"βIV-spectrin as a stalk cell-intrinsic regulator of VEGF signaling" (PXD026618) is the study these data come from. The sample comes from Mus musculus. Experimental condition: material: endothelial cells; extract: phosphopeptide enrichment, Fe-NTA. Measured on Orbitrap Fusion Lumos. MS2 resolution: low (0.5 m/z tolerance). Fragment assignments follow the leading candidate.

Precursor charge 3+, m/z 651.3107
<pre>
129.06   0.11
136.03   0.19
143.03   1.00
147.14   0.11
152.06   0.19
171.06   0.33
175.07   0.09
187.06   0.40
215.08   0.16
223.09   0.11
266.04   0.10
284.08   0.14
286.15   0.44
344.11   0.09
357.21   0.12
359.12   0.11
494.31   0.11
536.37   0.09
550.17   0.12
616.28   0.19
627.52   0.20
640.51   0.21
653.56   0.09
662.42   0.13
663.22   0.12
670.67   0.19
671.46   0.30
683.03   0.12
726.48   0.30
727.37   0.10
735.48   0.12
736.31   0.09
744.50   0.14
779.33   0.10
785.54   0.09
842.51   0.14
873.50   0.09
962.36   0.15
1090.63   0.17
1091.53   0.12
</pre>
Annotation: y1 147.14; y2 284.08; y4 494.31; y6 779.33; b2 171.06; b3 286.15; y1-H2O 129.06; y2-H2O 266.04; y9-H3PO4 1090.63; y10-H3PO4 2+ 627.52; y12-H3PO4 2+ 735.48; y14-H3PO4 2+ 842.51; b9-H3PO4 962.36; a2 143.03; a4 357.21; imm(Y) 136.03; y9-H3PO4 iso1 1091.53
Interpretation: GLDVESYES(ph)LERPLHK
Conf.: 70%
Runners-up: GLDVES(ph)YESLERPLHK - 25%
The peaks do not settle the modification site.
From protein: Inactive tyrosine-protein kinase PEAK1 (Peak1, Q69Z38)
Protein positions: 1198-1213
Protein's organism: Mus musculus
Neutral mass: 1950.910 Da